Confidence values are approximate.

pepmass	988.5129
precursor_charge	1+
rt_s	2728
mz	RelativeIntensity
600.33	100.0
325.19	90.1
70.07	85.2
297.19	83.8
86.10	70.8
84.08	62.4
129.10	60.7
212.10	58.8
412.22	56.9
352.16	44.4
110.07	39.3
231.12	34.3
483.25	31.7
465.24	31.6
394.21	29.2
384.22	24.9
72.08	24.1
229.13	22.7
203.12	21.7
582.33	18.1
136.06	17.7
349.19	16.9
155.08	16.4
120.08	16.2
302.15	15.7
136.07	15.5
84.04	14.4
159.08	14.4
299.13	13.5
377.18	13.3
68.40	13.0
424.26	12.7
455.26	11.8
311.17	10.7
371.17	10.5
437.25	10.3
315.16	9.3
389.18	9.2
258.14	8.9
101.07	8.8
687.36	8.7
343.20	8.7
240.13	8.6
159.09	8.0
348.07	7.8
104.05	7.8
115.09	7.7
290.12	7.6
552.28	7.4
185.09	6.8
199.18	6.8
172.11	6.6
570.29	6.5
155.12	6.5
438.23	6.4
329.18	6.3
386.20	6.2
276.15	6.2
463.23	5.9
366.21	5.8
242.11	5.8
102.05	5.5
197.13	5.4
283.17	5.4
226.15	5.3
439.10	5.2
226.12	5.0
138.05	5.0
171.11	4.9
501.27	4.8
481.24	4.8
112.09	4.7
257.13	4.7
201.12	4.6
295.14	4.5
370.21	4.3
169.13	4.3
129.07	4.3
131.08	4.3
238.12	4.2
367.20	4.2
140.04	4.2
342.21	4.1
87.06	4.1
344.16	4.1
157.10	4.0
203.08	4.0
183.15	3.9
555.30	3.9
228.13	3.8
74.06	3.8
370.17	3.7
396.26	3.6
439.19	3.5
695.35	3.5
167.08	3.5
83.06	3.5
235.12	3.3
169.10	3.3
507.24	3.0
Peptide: VMASPGGLSAV, probability 0.90
Formula: C42H73N11O14S
Calculated monoisotopic mass: 987.5059 Da
Mass error: -0.3 ppm
Explained intensity: 44%
Backbone bonds with an ion: 4 of 10
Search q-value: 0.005
Source protein: Anillin (ANLN, Q9NQW6)
Protein positions: 924-934
Species: Homo sapiens
Neutral mass: 987.506 Da
Assignments: 600.33 y7; 325.19 int. PGGL; 70.07 P immonium; 86.10 L/I immonium; 212.10 int. PGG; 412.22 int. PGGLS; 231.12 b2; 483.25 int. PGGLSA; 72.08 V immonium; 203.12 a2; 302.15 b3; 299.13 int. SPGG; 315.16 int. GGLS; 389.18 b4; 258.14 y3-H2O; 687.36 y8; 104.05 M immonium; 290.12 int. MAS; 329.18 int. GLSA; 276.15 y3; 242.11 int. SPG; 171.11 y2-H2O; 228.13 int. GGL; 695.35 b8-H2O

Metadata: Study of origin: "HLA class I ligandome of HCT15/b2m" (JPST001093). The biological material was derived from Homo sapiens. HLA class I complexes immunoprecipitated from cells with W6/32 antibody; bound peptides eluted and analysed by LC-MS/MS on a Q Exactive. Keep in mind that nobody digested this sample with a protease before measuring it. Spectrometer: Q Exactive.